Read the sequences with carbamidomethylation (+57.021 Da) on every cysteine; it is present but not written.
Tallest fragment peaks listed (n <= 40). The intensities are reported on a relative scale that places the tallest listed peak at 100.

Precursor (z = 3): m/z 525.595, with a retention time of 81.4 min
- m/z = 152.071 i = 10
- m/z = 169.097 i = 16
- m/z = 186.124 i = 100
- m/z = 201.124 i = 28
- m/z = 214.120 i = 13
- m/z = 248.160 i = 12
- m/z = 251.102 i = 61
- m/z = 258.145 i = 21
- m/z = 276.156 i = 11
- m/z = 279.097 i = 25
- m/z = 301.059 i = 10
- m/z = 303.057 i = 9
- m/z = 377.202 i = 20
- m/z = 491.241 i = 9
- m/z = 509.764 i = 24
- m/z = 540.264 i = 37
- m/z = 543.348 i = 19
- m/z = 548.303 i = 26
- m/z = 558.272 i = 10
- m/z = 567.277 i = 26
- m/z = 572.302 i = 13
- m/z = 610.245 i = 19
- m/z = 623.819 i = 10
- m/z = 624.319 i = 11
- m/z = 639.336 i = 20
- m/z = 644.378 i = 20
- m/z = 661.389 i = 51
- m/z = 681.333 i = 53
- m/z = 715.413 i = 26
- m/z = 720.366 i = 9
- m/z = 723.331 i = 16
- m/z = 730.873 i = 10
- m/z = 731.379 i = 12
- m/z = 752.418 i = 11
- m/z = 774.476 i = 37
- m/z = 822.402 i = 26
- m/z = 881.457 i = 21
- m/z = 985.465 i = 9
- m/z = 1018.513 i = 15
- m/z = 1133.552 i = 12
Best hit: NVDIDHELVYTEK (99%)
Formula: C69H107N17O25
Monoisotopic mass: 1573.7624 Da
Intensity explained: 49%
Protein match: Aspartate carbamoyltransferase catalytic subunit (pyrB, O66726)
Taxon: Aquifex aeolicus
Neutral mass: 1573.763 Da
Fragment ions:
a2 186.124
b2 214.120
y2-H2O 258.145
y2 276.156
y3 377.202
y8^2 509.764
y4 540.264
y9-H2O^2 558.272
y9^2 567.277
y10^2 623.819
y10^2+i 624.319
y5 639.336
y11^2 681.333
y12^2 730.873
y12^2+i 731.379
y6 752.418
y7 881.457
y8 1018.513
y9 1133.552

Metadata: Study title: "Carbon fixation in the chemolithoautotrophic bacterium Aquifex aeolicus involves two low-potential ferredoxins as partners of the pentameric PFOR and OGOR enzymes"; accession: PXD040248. The sample was obtained from Aquifex aeolicus. Experimental condition: strain: VF5; material: cells; medium: SME mineral medium with H2/CO2 and thiosulfate; time: late exponential phase; extract: soluble fraction. The enzyme used for digestion was trypsin. These are HCD spectra acquired on Q Exactive.